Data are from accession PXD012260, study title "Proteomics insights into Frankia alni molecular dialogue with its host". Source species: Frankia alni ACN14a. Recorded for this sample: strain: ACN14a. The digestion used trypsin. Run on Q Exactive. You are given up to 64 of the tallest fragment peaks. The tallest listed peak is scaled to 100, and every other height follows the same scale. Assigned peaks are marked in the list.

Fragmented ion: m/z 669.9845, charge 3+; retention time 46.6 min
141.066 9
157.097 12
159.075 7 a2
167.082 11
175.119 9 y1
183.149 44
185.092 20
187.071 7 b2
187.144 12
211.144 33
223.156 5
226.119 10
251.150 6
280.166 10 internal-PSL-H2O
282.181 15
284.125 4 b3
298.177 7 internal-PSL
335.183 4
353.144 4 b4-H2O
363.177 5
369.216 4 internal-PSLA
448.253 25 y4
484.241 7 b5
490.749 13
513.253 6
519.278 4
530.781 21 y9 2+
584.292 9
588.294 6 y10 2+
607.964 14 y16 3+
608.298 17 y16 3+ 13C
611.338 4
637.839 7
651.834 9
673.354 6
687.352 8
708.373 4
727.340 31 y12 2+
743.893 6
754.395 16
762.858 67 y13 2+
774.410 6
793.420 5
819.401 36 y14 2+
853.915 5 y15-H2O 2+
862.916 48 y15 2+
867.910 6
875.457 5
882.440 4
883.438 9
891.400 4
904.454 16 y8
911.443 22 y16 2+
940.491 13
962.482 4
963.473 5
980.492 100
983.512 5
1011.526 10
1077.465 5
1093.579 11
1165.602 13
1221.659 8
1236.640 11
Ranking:
1. ADPSLADYDRPPFDVSSR (high)
Theoretical neutral mass: 2006.9334 Da
Precursor error: -0.9 ppm
Backbone bonds with an ion: 10 of 17
Source protein: Tyrosinase (Monophenol monooxygenase) (FRAAL0531, Q0RT95)
Protein positions: 212-229